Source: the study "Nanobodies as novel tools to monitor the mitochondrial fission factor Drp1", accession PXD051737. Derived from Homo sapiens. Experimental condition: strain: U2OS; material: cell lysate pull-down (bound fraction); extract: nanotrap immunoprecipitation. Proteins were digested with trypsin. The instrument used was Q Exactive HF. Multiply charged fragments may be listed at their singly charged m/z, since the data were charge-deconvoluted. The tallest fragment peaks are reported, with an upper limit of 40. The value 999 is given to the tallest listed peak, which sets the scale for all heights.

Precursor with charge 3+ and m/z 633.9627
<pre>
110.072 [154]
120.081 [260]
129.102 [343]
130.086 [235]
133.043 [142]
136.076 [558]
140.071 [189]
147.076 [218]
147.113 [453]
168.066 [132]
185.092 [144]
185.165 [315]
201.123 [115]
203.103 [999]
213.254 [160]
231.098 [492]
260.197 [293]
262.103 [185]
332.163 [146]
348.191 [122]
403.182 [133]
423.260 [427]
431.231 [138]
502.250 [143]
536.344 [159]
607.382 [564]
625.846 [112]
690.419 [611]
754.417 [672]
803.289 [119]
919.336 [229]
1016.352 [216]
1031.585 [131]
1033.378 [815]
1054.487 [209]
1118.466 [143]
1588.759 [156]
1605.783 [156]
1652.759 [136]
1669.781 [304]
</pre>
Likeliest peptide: TEC[Carbamidomethyl]NHYNNIM[Oxidation]ALYLK [high, 99%]
PTMs: carbamidomethylation on C3 and oxidation on M10
Chemical formula: C82H126N22O26S2
Cleavages seen: 9 of 14
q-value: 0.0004
Protein match: DNA damage-binding protein 1 (DDB1, Q16531)
Location: 901-915
Observed mass: 1898.866 Da
Stretches of unproven order: T1-E2, C3-N7
Fragment matches: y1 +K 147.113 | y2 +L 260.197 | y3 +Y 423.260 | y4 +L 536.344 | y5 +A 607.382 | y6 +M[Oxidation] 754.417 | y13 1669.781 | b2 +TE 231.098 | b7 919.336 | b8 +N 1033.378 | y1-H2O 129.102 | y1-NH3 130.086 | y6-CH4SO 690.419 | y9-CH4SO 1031.585 | y13-CH4SO 1605.783 | y13-NH3 1652.759 | b8-NH3 1016.352 | a2 203.103 | internal IM[Oxidation]A 332.163 | internal ALY 348.191 | imm(H) 110.072 | imm(C(cam)) 133.043 | imm(Y) 136.076